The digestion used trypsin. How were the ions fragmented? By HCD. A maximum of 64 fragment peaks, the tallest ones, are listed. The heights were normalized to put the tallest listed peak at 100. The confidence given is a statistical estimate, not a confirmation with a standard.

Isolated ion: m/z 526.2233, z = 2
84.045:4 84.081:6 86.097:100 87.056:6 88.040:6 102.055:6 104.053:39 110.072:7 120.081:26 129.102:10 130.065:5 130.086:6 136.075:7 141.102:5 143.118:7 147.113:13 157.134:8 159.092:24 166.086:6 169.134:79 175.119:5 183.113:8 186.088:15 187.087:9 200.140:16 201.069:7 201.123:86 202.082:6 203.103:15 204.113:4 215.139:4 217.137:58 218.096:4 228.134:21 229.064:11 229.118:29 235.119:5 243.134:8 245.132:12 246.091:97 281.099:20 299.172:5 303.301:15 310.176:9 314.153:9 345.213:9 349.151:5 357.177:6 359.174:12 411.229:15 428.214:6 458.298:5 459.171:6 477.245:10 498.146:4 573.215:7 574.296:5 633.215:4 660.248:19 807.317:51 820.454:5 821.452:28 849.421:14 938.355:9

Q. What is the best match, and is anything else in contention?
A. LMFSNC[Methylthio]YK [0.99]

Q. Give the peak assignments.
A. imm K-NH3 (84.081); imm L/I (86.097); imm N (87.056); imm M (104.053); imm F (120.081); y1-H2O (129.102); y1-NH3 (130.086); imm Y (136.075); y1 (147.113); a2 (217.137); b2 (245.132); y2 (310.176); internal FSN (349.151); y3 (459.171); internal FSNC[Methylthio] (498.146); y4 (573.215); y5 (660.248); y6 (807.317); y7 (938.355)